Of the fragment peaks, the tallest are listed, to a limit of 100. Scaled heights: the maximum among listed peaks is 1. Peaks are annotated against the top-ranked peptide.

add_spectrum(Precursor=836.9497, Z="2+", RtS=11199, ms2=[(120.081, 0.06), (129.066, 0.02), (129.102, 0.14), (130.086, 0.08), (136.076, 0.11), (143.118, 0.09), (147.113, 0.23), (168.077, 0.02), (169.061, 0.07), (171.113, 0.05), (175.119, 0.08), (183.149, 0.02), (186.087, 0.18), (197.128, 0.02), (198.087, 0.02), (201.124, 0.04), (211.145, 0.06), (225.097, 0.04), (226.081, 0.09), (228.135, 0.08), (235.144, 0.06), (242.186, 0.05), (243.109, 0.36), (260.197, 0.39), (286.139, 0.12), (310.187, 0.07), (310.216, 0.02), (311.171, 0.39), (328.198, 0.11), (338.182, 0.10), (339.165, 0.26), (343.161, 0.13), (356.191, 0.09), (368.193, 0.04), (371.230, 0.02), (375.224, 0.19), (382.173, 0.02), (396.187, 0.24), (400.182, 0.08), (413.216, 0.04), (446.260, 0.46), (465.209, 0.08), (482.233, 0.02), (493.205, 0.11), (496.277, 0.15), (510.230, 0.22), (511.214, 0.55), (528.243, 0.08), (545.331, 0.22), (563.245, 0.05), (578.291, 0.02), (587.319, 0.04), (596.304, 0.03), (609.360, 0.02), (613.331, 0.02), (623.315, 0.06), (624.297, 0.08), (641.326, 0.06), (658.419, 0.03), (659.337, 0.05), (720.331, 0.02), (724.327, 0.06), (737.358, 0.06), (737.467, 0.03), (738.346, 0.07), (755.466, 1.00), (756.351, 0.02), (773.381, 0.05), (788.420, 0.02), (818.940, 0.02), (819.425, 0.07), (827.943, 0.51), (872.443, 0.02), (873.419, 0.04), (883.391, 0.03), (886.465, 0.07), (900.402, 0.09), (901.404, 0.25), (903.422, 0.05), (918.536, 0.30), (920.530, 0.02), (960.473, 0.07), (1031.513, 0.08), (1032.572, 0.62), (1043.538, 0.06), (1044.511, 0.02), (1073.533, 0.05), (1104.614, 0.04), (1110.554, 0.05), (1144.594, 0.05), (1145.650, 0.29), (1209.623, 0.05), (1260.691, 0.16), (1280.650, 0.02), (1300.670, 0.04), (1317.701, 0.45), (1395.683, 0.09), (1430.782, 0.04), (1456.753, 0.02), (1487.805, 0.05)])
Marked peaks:
m/z 147.113: y1 +K
m/z 260.197: y2 +L
m/z 375.224: y3 +D
m/z 446.260: y4 +A
m/z 545.331: y5 +V
m/z 658.419: y6 +L
m/z 755.466: y7 +P
m/z 918.536: y8 +Y
m/z 1032.572: y9 +N
m/z 1145.650: y10 +I
m/z 1260.691: y11 +D
m/z 1317.701: y12 +G
m/z 1430.782: y13 +L
m/z 1487.805: y14 +G
m/z 186.087: b2 +QG
m/z 243.109: b3 +G
m/z 356.191: b4 +L
m/z 413.216: b5 +G
m/z 528.243: b6 +D
m/z 641.326: b7 +I
m/z 129.102: y1-18
m/z 130.086: y1-17
m/z 242.186: y2-18
m/z 737.467: y7-18
m/z 1300.670: y12-17
m/z 168.077: b2-18
m/z 169.061: b2-17
m/z 225.097: b3-18
m/z 226.081: b3-17
m/z 338.182: b4-18
m/z 339.165: b4-17
m/z 396.187: b5-17
m/z 510.230: b6-18
m/z 511.214: b6-17
m/z 623.315: b7-18
m/z 624.297: b7-17
m/z 737.358: b8-18
m/z 738.346: b8-17
m/z 901.404: b9-17
m/z 1110.554: b11-18
m/z 1209.623: b12-18
m/z 1280.650: b13-18
m/z 1395.683: b14-18
m/z 328.198: a4
m/z 613.331: a7
m/z 827.943: p-18^2
m/z 143.118: internal GL-28
m/z 171.113: internal GL
m/z 183.149: internal PL-28
m/z 211.145: internal PL
m/z 228.135: internal IN
m/z 286.139: internal LGD
m/z 343.161: internal DIN
m/z 400.182: internal GDIN
m/z 496.277: internal PLVAD
m/z 609.360: internal PLVADL
m/z 136.076: imm Y
Putative peptide: QGGLGDINYPLVADLK, 99%
Formula: C75H121N19O24
Cleavages seen: 14 of 15
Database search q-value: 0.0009
Measured neutral mass: 1671.885 Da
Peptide ends: one end was not made by the enzyme
Stretches of unproven order: Q1-G2

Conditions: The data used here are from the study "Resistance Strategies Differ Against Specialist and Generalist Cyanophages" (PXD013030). Digestion protease: trypsin. Peptides were fragmented with HCD and the spectra were recorded on Q Exactive.